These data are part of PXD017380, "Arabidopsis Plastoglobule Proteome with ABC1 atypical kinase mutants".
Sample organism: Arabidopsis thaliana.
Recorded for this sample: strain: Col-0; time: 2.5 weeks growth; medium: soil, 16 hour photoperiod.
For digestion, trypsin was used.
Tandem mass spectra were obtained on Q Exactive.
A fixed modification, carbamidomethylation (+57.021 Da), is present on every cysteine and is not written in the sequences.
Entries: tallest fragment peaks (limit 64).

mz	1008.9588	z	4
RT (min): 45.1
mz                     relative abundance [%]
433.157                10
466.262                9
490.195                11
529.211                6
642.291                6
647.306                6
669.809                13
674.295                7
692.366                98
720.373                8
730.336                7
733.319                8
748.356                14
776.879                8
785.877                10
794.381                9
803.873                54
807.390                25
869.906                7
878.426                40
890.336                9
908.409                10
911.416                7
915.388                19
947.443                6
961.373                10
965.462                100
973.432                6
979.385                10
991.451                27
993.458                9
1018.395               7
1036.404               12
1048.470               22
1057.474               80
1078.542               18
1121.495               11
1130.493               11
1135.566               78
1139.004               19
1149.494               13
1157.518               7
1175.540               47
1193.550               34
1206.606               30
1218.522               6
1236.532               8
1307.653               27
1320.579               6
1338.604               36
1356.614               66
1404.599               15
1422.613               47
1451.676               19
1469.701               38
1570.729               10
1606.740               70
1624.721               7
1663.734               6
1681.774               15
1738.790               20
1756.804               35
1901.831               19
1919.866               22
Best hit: YLGPFSENTPSYLTGEYPGDYGW(ox)DTAGLSADPETFAK, probability 45%; else YLGPFSENTPSYLTGEYP(ox)GDYGWDTAGLSADPETFAK, probability 25%
Positional isomers that this scan does not fully resolve.
Peak labels (best match): {"965.462": "y9", "692.366": "y6", "1057.474": "y20²⁺", "1135.566": "y11", "1606.740": "y15-H2O", "1356.614": "b12", "803.873": "y15-H2O²⁺", "1175.540": "b11-H2O", "878.426": "y8", "1469.701": "b13", "1338.604": "b12-H2O", "1756.804": "b16", "1193.550": "b11", "1206.606": "y12", "991.451": "b9-H2O", "1307.653": "y13", "807.390": "y7", "1048.470": "y20-H2O²⁺", "1919.866": "b17", "1738.790": "b16-H2O", "1451.676": "b13-H2O", "1139.004": "y21²⁺", "1078.542": "y10", "1681.774": "y16", "1130.493": "y21-NH3²⁺", "490.195": "internal-W(ox)DTA", "1570.729": "b14", "908.409": "b8", "466.262": "y4", "794.381": "b7", "947.443": "y9-H2O"}